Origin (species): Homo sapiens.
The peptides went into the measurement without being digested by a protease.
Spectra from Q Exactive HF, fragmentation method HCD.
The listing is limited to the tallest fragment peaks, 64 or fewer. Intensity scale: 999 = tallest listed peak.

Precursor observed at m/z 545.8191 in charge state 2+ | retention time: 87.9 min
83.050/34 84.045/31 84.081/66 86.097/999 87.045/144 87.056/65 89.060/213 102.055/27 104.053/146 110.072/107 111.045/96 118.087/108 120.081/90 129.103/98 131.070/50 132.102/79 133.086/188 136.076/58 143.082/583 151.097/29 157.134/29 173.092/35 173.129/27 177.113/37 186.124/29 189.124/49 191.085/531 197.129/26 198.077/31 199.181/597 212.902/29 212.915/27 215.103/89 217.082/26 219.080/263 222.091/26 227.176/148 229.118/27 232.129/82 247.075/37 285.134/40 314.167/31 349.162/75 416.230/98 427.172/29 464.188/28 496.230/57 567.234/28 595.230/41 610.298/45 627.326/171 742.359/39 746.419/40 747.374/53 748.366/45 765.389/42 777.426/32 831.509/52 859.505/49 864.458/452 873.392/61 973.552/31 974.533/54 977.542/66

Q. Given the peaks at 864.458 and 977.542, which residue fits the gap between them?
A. It works out to 113.084, which fits leucine or isoleucine (L/I) (residue mass 113.084).

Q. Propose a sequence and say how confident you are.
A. LLSERFINV
Certainty: 99%

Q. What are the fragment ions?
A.
84.045	Imm-E-H2O
86.097	Imm-L/I
87.056	Imm-N
102.055	Imm-E
118.087	y_1
120.081	Imm-F
199.181	a_2
215.103	y_2-NH3
227.176	b_2
232.129	y_2
746.419	b_6
777.426	y_6
831.509	a_7
859.505	b_7
864.458	y_7
973.552	b_8
977.542	y_8

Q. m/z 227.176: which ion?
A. Ion b_2 is the peak at m/z 227.176: the first 2 residues (LL), charge 1+.

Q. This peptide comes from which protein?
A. BRCA2 and CDKN1A-interacting protein (BCCIP, Q9P287), residues 179 to 187.

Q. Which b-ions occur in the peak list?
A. b2, b6, b7 and b8.